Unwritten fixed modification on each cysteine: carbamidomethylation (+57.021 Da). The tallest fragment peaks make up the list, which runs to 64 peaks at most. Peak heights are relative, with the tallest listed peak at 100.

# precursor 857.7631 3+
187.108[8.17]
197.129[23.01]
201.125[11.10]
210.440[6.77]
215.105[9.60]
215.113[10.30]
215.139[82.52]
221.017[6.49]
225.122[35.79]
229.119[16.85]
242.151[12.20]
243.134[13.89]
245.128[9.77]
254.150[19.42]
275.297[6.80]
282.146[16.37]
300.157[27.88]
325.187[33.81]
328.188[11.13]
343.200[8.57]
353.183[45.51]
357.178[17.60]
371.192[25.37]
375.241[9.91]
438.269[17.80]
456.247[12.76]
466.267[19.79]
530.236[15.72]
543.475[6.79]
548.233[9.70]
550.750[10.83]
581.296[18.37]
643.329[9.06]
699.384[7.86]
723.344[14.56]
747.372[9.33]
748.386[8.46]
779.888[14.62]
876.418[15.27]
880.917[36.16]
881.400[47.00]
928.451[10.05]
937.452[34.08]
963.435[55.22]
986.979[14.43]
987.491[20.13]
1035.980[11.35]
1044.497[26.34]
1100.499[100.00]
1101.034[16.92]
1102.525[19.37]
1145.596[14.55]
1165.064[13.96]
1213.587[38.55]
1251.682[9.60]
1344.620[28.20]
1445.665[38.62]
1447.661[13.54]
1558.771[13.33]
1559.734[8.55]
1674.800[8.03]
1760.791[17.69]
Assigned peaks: y3 +ISR = 375.241, y6 +NEE = 747.372, y7 +E = 876.418, y8 +S = 963.435, y9 +H = 1100.499, y9++ = 550.750, y10 +I = 1213.587, y11 +M = 1344.620, y12 +T = 1445.665, y12++ = 723.344, y13 +I = 1558.771, y13++ = 779.888, y15 +SD = 1760.791, y15++ = 880.917, y16++ +I = 937.452, y17++ +V = 986.979, y18++ +D = 1044.497, y19++ +I = 1101.034, y21++ +GA = 1165.064, b2 +EL = 243.134, b3 +G = 300.157, b4 +A = 371.192, y2-NH3 = 245.128, y16-H2O++ = 928.451, y18-NH3++ = 1035.980, b2-H2O = 225.122, b3-H2O = 282.146, b4-H2O = 353.183, b5-H2O = 466.267, b6-H2O = 581.296, a2 = 215.139, a4 = 343.200, int. DV-CO = 187.108, int. IS = 201.125, int. DV = 215.105, int. ID = 229.119, int. LGA = 242.151, int. IDV = 328.188, int. GAID = 357.178
Best candidate: ELGAIDVISDITMIHSENEEISR
Confidence: confident
Modified residues: none
Molecular formula: C108H179N29O41S
Precursor error: +5.5 ppm
Cleavages seen: 16 of 22
Measured neutral mass: 2570.267 Da

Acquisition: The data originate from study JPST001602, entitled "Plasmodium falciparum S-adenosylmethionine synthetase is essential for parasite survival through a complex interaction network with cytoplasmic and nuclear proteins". Sample conditions: organism: Plasmodium falciparum; strain: NF54; extract: streptavidin pull-down of biotinylated proteins; method: nanoLC-MS/MS Orbitrap Exploris 480 DDA positive mode. Digestion: trypsin. Fragmented by HCD.